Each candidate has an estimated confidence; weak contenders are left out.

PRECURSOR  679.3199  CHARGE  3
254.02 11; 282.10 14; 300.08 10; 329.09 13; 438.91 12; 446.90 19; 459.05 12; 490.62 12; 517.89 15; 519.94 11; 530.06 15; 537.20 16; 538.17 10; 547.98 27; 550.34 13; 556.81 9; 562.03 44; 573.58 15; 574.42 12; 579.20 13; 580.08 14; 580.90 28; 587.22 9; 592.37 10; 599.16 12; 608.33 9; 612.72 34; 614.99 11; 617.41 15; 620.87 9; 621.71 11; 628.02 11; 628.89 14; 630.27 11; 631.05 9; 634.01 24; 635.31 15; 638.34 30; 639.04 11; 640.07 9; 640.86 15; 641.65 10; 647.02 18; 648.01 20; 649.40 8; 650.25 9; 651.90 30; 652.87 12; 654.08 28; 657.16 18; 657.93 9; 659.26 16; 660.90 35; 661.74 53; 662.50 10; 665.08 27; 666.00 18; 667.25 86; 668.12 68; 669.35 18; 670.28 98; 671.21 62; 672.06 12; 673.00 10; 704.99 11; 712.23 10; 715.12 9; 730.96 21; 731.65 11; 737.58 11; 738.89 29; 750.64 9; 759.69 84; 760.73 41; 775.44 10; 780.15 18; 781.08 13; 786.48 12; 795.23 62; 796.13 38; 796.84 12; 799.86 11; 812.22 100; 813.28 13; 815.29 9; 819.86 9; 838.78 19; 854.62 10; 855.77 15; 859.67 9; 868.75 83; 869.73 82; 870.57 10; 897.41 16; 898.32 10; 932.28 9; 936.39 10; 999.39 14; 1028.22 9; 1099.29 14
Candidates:
- [+42.0106]-GSLM[+15.9949]AGWDSPVKDPNFEK | probable, 95%
Modified residues: acetylation on the N-terminus and oxidation on M4; Monoisotopic mass: 2034.9357 Da; Precursor mass error: +1.1 ppm; Cleavages seen: 6 of 17; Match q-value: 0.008; Observed mass: 2034.938 Da; Residues the ladder does not order: G1-L3, D8-P14, N15-K18
Identified fragments: 282.10 is b3-H2O; 300.08 is b3; 537.20 is y4 or y9++; 638.34 is y11++; 731.65 is y12++; 750.64 is b14++; 759.69 is y13++; 795.23 is y14++; 868.75 is y15++

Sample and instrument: enzyme=trypsin. MS/MS fragmentation: CID. The fragment scans are low resolution (about ±0.5 m/z).